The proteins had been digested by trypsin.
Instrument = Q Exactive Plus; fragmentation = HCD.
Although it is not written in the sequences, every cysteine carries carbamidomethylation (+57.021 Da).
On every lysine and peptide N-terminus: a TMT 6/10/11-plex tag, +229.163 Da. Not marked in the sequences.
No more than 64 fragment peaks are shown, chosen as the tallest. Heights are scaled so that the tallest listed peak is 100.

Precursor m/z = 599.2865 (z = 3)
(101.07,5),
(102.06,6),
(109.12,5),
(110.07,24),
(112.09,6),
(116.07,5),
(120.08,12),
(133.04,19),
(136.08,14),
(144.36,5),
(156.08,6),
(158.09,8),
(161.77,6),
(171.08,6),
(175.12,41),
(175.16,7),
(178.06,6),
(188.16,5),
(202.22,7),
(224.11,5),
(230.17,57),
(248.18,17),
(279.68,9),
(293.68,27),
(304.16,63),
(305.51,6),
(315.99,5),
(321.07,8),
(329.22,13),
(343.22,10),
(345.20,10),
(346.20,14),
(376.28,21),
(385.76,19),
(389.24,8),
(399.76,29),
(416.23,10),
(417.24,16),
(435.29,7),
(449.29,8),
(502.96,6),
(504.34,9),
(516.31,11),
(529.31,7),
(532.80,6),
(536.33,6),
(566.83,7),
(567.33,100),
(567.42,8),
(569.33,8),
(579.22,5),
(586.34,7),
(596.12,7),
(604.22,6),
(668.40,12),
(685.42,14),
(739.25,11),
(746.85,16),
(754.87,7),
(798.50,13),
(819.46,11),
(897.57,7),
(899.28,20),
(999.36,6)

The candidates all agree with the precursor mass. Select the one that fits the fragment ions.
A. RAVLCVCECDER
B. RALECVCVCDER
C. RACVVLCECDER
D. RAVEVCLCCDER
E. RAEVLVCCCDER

Answer: E

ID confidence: 0.99
Fragment assignments: 102.06 is Imm-E, 112.09 is Imm-R-NH3, 133.04 is Imm-C(cam), 158.09 is y1-NH3, 175.12 is y1, 230.17 is intact tag, 293.68 is b3^2+, 304.16 is y2, 343.22 is b4^2+, 399.76 is b5^2+, 449.29 is b6^2+, 529.31 is b7^2+, 569.33 is b3-NH3, 579.22 is y4, 596.12 is int(CCCD), 668.40 is b4-NH3, 685.42 is b4, 739.25 is y5, 746.85 is b10^2+, 798.50 is b5, 897.57 is b6, 899.28 is y6